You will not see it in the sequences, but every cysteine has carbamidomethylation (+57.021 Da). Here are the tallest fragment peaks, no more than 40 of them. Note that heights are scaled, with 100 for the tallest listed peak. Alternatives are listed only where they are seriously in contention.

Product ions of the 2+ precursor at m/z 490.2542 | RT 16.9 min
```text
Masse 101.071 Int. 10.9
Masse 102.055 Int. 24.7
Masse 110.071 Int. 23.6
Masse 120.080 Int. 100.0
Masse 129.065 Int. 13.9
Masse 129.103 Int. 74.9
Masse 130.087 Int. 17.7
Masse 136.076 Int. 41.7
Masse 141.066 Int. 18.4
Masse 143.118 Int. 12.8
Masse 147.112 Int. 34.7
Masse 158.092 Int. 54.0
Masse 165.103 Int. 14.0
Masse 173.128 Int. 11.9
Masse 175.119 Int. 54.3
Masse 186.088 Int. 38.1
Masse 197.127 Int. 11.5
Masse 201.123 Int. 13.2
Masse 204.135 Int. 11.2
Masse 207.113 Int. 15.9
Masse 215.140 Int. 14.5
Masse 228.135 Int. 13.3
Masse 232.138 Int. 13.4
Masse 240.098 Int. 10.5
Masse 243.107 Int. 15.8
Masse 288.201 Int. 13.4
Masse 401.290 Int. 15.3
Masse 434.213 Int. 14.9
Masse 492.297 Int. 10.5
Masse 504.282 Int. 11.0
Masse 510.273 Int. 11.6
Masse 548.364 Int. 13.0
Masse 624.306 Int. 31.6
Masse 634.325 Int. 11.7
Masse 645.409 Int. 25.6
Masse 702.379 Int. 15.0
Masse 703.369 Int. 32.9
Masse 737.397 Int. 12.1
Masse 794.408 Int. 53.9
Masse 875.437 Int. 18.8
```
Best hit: NAGLNSTFR [near certain, 99%]
Mods: none
Calculated mass: 978.4883 Da
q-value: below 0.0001
Neutral mass: 978.494 Da
Residues the ladder does not order: N1-A2, S6-F8
Peak annotations:
```text
Masse 101.071 Int. 10.9 "unknown"
Masse 102.055 Int. 24.7 "unknown"
Masse 110.071 Int. 23.6 "unknown"
Masse 120.080 Int. 100.0 "F immonium"
Masse 129.065 Int. 13.9 "unknown"
Masse 129.103 Int. 74.9 "unknown"
Masse 130.087 Int. 17.7 "unknown"
Masse 136.076 Int. 41.7 "unknown"
Masse 141.066 Int. 18.4 "unknown"
Masse 143.118 Int. 12.8 "unknown"
Masse 147.112 Int. 34.7 "unknown"
Masse 158.092 Int. 54.0 "a2"
Masse 165.103 Int. 14.0 "unknown"
Masse 173.128 Int. 11.9 "unknown"
Masse 175.119 Int. 54.3 "y1"
Masse 186.088 Int. 38.1 "b2"
Masse 197.127 Int. 11.5 "unknown"
Masse 201.123 Int. 13.2 "unknown"
Masse 204.135 Int. 11.2 "unknown"
Masse 207.113 Int. 15.9 "unknown"
Masse 215.140 Int. 14.5 "unknown"
Masse 228.135 Int. 13.3 "unknown"
Masse 232.138 Int. 13.4 "unknown"
Masse 240.098 Int. 10.5 "unknown"
Masse 243.107 Int. 15.8 "b3"
Masse 288.201 Int. 13.4 "unknown"
Masse 401.290 Int. 15.3 "unknown"
Masse 434.213 Int. 14.9 "unknown"
Masse 492.297 Int. 10.5 "unknown"
Masse 504.282 Int. 11.0 "unknown"
Masse 510.273 Int. 11.6 "y4"
Masse 548.364 Int. 13.0 "unknown"
Masse 624.306 Int. 31.6 "y5"
Masse 634.325 Int. 11.7 "unknown"
Masse 645.409 Int. 25.6 "unknown"
Masse 702.379 Int. 15.0 "unknown"
Masse 703.369 Int. 32.9 "unknown"
Masse 737.397 Int. 12.1 "y6"
Masse 794.408 Int. 53.9 "y7"
Masse 875.437 Int. 18.8 "unknown"
```

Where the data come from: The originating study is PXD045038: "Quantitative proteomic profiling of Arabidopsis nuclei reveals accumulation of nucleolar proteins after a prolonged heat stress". The origin of the sample is Arabidopsis thaliana. The study asks how heat stress changes the nuclear proteome of Arabidopsis seedlings. Nuclei were isolated from 15-day-old Col-0 seedlings at 22 °C, after 37 °C for 4 h or 24 h, and after 24 h recovery at 22 °C, with three biological replicates each, and analysed by label-free quantification. Experimental condition: strain: Col-0; material: seedling nuclei; time: 15-day-old seedlings; medium: MS medium with 1% sucrose; extract: nuclear protein extract. Digested with trypsin. Acquisition was done on Q Exactive Plus.